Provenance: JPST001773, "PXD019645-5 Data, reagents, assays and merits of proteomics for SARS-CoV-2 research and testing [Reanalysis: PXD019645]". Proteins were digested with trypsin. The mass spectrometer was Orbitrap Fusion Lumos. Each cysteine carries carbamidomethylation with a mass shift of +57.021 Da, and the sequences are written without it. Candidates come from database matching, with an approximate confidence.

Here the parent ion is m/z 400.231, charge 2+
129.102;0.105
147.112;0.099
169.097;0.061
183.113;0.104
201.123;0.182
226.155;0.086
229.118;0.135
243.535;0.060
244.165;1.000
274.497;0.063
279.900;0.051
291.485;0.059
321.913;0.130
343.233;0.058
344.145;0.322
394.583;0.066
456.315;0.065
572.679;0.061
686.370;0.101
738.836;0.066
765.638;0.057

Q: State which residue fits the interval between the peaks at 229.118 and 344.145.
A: The gap amounts to 115.027; the matching residue is aspartate (D) at residue mass 115.027.

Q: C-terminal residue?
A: K, that is, lysine.

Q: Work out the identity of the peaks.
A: y1 = 147.11 | y2 = 244.17 | y3 = 343.23 | y4 = 456.32 | y6 = 686.37 | b2 = 229.12 | b3 = 344.15 | y1-H2O = 129.10 | y2-H2O = 226.16 | a2 = 201.12

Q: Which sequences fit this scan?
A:
1. LDDLVPK [fairly high, 85%]
2. IDDLVPK [very low, 10%]